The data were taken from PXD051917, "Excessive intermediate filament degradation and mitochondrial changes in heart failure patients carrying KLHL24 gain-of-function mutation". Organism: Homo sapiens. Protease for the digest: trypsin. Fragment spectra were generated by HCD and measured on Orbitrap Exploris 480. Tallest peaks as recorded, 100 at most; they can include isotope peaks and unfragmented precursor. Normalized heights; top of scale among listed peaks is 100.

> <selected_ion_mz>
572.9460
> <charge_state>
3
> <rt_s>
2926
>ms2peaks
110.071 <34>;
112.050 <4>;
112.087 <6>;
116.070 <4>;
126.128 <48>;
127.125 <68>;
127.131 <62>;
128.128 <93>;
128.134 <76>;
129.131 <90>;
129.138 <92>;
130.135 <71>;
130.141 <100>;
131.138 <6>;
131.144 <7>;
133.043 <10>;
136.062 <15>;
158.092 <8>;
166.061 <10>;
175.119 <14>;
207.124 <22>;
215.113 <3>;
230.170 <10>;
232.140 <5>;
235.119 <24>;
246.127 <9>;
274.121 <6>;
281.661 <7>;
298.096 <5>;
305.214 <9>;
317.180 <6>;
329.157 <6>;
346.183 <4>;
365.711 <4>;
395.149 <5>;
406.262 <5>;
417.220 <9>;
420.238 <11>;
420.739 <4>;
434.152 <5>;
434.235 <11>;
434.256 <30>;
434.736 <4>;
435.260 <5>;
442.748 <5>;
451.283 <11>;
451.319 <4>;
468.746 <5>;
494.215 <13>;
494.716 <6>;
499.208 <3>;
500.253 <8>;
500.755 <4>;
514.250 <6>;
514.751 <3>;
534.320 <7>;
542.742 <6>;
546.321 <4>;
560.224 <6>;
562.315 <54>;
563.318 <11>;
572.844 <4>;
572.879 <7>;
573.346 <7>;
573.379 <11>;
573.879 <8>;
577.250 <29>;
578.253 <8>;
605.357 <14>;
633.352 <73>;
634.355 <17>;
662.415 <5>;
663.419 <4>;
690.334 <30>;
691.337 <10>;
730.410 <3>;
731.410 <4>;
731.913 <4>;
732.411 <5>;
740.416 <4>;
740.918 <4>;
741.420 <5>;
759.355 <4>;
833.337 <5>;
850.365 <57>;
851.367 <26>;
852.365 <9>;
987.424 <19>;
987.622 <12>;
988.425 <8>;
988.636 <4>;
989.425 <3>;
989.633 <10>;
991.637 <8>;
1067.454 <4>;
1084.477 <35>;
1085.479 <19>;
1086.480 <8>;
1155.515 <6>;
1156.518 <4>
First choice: (+304.21)-EQAPHC(+57.02)IC(+57.02)ANGR (prob. 0.99)
PTMs: a TMTpro tag on the N-terminus, carbamidomethylation on C6 and carbamidomethylation on C8
Molecular formula: C63[13C]7H114N22[15N]2O22S2
Calculated mass: 1715.8156 Da
Precursor error: +0.3 ppm
Intensity explained: 86%
Precursor neutral mass: 1715.816 Da
Residues the ladder does not order: none
Fragment matches: immonium H (110.071); immonium R-NH3 (112.087); reporter (126.128); reporter (127.125); reporter (127.131); reporter (128.128); reporter (128.134); reporter (129.131); reporter (129.138); reporter (130.135); reporter (130.141); reporter (131.138); reporter (131.144); immonium C(cam) (133.043); y1-NH3 (158.092); y1 (175.119); internal PH-CO (207.124); y2-NH3 (215.113); y2 (232.140); internal PH (235.119); internal C(+57.02)I-CO (246.127); internal C(+57.02)I (274.121); internal HC(+57.02) (298.096); cleaved tag (305.214); y3-NH3 (329.157); y3 (346.183); internal PHC(+57.02) (395.149); a1 (406.262); y4 (417.220); internal C(+57.02)IC(+57.02) (434.152); b5^2+ (434.235); b1 (434.256); b5^2+ 13C (434.736); b1 13C (435.260); y8^2+ (494.215); y8^2+ 13C (494.716); b6^2+ (514.250); b6^2+ 13C (514.751); a2 (534.320); y9^2+ (542.742); y5-NH3 (560.224); b2 (562.315); b2 13C (563.318); y5 (577.250); y5 13C (578.253); a3 (605.357); b3 (633.352); b3 13C (634.355); y6 (690.334); y6 13C (691.337); b4 (730.410); y7-NH3 (833.337); y7 (850.365); y7 13C (851.367); y7 13C2 (852.365); y8 (987.424); y8 13C (988.425); y8 13C2 (989.425); y9-NH3 (1067.454); y9 (1084.477); y9 13C (1085.479); y9 13C2 (1086.480); y10 (1155.515); y10 13C (1156.518)